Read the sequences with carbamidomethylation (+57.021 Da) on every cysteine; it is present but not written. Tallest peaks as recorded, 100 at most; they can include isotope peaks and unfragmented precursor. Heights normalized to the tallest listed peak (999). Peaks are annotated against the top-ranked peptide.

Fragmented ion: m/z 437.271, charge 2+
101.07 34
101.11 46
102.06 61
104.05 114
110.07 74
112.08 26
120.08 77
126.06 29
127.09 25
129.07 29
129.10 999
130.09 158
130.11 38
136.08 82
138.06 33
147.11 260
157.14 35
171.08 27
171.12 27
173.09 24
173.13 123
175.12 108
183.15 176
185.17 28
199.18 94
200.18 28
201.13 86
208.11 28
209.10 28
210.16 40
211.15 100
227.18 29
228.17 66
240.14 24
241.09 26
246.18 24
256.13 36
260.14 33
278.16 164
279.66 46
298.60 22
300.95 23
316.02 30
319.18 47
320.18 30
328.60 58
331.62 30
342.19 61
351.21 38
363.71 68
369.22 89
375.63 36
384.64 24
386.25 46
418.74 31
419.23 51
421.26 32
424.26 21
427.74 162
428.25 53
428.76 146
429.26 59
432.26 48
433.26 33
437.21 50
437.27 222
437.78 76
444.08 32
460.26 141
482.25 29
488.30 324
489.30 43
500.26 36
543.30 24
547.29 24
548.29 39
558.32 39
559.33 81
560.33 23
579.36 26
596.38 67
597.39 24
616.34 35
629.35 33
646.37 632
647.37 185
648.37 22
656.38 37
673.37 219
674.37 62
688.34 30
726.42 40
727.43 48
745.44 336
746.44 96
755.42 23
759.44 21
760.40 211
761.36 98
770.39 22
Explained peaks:
a1 101.11
immonium M 104.05
y1-H2O 129.10
y1-NH3 130.09
y1-H2O+i 130.11
y1 147.11
a2 200.18
b2-H2O 210.16
b2-NH3 211.15
b2 228.17
SAP internal 256.13
y2-H2O 260.14
y2 278.16
PLM internal 342.19
b4-NH3 369.22
b4 386.25
precursor-NH3^2 428.76
precursor-NH3^2+i 429.26
precursor^2 437.27
precursor^2+i 437.78
y4 488.30
y4+i 489.30
y5 559.33
b6-NH3 579.36
b6 596.38
b6+i 597.39
y6 646.37
y6+i 647.37
y6+2i 648.37
b7 727.43
y7 745.44
y7+i 746.44
Hits: {"KVSAPLMK": "99%"}
Calculated mass: 872.5154 Da | Matched intensity: 57% | Cleavages seen: 6 of 7 | Source protein: endopeptidase La (RAK27_16835, A0AAW9K6K3) | Protein positions: 192-199 | Protein's organism: Carnobacterium maltaromaticum | Observed mass: 872.527 Da

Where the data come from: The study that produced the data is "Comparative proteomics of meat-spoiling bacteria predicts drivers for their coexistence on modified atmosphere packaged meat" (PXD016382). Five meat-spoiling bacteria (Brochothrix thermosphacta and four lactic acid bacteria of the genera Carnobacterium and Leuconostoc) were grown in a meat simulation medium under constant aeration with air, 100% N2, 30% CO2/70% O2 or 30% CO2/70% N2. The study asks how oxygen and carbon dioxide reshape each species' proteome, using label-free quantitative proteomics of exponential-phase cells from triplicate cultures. Conditions of this sample: material: bacterial cells; medium: meat simulation medium; time: exponential growth phase. The sample was digested using trypsin. Spectra from Q Exactive HF-X, fragmentation method HCD.